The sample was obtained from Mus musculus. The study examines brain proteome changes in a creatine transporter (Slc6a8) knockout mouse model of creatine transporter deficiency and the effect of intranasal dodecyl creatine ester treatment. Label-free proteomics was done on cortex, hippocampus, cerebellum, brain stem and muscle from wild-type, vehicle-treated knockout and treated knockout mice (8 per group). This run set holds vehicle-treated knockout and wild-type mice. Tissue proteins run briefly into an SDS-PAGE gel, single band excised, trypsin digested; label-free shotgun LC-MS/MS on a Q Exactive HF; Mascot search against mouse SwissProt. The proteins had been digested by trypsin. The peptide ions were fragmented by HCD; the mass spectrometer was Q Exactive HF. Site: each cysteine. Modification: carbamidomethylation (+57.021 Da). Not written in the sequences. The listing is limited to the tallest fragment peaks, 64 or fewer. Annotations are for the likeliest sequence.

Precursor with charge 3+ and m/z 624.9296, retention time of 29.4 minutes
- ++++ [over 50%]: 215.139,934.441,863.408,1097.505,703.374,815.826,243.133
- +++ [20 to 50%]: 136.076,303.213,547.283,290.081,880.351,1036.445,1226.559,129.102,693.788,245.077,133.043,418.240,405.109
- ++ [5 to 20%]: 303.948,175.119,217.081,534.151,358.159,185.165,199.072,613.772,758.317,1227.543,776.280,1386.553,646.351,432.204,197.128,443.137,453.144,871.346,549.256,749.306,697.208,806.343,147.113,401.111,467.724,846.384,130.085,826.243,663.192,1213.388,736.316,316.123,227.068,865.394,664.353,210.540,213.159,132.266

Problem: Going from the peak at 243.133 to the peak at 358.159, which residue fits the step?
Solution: Spacing 115.026 -> aspartate (D), residue mass 115.027.

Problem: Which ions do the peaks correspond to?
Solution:
* 147.11 = y1 +K
* 303.21 = y2 +R
* 418.24 = y3 +D
* 547.28 = y4 +E
* 646.35 = y5 +V
* 703.37 = y6 +G
* 863.41 = y7 +C
* 432.20 = y7²⁺
* 934.44 = y8 +A
* 467.72 = y8²⁺
* 1097.51 = y9 +Y
* 549.26 = y9²⁺
* 613.77 = y10²⁺ +E
* 693.79 = y11²⁺ +C
* 758.32 = y12²⁺ +E
* 815.83 = y13²⁺ +D
* 880.35 = y14²⁺ +E
* 243.13 = b2 +LE
* 358.16 = b3 +D
* 776.28 = b6 +ECE
* 129.10 = y1-H2O
* 130.09 = y1-NH3
* 846.38 = y7-NH3
* 749.31 = y12-H2O²⁺
* 871.35 = y14-H2O²⁺
* 215.14 = a2
* 217.08 = internal-ED-CO
* 227.07 = internal-ED-H2O
* 245.08 = internal-ED
* 290.08 = internal-EC
* 405.11 = internal-DEC
* 453.14 = internal-CEY
* 534.15 = internal-EDEC
* 133.04 = imm C(cam)
* 136.08 = imm Y

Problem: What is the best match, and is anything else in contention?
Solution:
1) LEDECEYACGVEDRK 99%

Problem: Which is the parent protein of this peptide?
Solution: Titin (Ttn, A2ASS6), residues 14675 to 14689.

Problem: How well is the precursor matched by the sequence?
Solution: +0.2 ppm, based on a calculated m/z of 624.9295.

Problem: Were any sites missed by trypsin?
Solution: 1 found, after R14.

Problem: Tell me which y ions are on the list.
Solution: y1, y2, y3, y4, y5, y6, y7, y8, y9, y10, y11, y12, y13 and y14.